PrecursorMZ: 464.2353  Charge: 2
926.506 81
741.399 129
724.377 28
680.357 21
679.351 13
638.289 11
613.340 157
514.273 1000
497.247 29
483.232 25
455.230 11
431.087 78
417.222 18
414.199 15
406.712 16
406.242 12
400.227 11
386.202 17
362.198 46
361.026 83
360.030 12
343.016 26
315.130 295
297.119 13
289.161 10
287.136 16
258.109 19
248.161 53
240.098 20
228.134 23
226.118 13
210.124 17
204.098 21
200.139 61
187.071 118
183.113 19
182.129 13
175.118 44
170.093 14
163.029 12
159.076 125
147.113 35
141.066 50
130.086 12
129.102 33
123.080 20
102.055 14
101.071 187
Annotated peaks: {"514.273": "y4", "315.130": "b3", "101.071": "Imm-Q", "613.340": "y5", "741.399": "y6", "159.076": "a2", "187.071": "b2", "200.139": "QV-CO internal", "175.118": "y1", "497.247": "y4-NH3", "724.377": "y6-NH3", "228.134": "QV internal", "240.098": "EQ-H2O internal", "258.109": "EQ internal", "417.222": "y3", "386.202": "a4", "287.136": "a3", "414.199": "b4", "102.055": "Imm-E", "297.119": "b3-H2O", "226.118": "PQ internal", "455.230": "prec-H2O^2+", "289.161": "y2"}
Rank 1: GEQVPQNR
Match confidence: 99%
Competing matches: n/a
Mods: none
Elemental formula: C37H62N14O14
Theoretical neutral mass: 926.4570 Da
Precursor mass error: -1.0 ppm
Bonds covered: 6 of 7
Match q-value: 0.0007
Residues whose order the peaks leave open: G1-E2

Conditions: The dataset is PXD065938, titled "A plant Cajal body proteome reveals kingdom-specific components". The sample comes from Nicotiana benthamiana. Sample details: material: leaf nuclear fractions and isolated Cajal bodies; extract: fluorescence-activated sorted nuclei and particles, crosslink reversed; method: label-free, Orbitrap Exploris 480, top20 HCD; pooled peak list. The protease used was trypsin. Multiply charged fragments may be listed at their singly charged m/z, since the data were charge-deconvoluted.